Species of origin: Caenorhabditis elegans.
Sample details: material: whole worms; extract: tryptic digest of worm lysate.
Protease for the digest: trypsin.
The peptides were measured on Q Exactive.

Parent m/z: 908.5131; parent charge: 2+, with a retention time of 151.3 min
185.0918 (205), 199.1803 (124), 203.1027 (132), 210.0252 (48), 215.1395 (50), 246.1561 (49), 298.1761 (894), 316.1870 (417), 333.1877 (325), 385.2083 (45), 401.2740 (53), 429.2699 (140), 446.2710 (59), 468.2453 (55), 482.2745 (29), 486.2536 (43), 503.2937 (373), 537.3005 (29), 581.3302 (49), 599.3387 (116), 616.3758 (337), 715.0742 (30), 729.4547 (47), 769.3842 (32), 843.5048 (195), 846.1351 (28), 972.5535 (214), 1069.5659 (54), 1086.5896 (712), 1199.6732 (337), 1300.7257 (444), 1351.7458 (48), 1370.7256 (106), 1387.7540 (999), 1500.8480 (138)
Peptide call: TTLISTLNENILGLSAR - very high
Mass error: +0.8 ppm; Matched intensity: 90%; Cleavages seen: 14 of 16; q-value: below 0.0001; Source protein: Vacuolar H ATPase (vha-20, Q9XTY9); Organism: Caenorhabditis elegans; Residues whose order the peaks leave open: A16-R17
Assigned peaks: 185.09 -> b2-H2O; 203.10 -> b2; 215.14 -> internal TL; 246.16 -> y2; 298.18 -> b3-H2O; 316.19 -> b3; 333.19 -> y3; 401.27 -> a4; 429.27 -> b4; 446.27 -> y4; 503.29 -> y5; 599.34 -> b6-H2O; 616.38 -> y6; 729.45 -> y7; 843.50 -> y8; 972.55 -> y9; 1086.59 -> y10; 1199.67 -> y11; 1300.73 -> y12; 1387.75 -> y13; 1500.85 -> y14